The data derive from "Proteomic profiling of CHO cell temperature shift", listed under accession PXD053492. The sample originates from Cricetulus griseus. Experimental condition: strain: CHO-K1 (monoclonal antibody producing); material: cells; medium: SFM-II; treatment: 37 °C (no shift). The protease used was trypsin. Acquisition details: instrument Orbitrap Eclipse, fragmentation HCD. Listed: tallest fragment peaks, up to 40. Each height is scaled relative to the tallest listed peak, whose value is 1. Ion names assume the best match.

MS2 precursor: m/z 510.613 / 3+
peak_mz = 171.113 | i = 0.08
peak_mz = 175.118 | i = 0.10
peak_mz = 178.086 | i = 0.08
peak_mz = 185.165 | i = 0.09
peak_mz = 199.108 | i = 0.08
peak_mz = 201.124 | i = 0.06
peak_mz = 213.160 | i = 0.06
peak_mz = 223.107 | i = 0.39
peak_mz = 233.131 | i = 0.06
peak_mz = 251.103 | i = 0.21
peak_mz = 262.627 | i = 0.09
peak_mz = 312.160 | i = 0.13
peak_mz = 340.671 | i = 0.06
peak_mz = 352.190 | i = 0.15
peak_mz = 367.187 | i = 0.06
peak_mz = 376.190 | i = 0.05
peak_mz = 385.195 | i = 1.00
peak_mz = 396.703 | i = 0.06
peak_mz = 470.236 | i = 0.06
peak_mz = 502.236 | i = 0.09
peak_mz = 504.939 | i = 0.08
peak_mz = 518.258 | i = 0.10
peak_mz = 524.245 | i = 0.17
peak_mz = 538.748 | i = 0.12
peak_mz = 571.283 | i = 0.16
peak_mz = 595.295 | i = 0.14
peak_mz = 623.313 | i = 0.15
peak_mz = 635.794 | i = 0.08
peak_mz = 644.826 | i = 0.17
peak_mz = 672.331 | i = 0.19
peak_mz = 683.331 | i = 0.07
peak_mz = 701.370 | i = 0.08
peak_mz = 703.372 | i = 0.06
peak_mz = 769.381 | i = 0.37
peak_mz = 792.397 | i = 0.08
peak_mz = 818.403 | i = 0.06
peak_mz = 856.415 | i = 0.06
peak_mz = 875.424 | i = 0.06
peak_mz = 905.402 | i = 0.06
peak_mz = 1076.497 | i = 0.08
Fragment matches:
175.12	y1+
518.26	y4+
703.37	y6+
352.19	y6++
818.40	y7+
875.42	y8+
1076.50	y10+
538.75	y10++
595.30	y11++
644.83	y12++
701.37	y13++
504.94	precursor-NH3+++
Matches:
1. KLVINSGN[+0.9840]GKVEDR | secure
Explained intensity: 23%; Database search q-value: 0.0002; Neutral mass: 1528.817 Da; Residues whose order the peaks leave open: N5-S6, G9-K10, V11-D13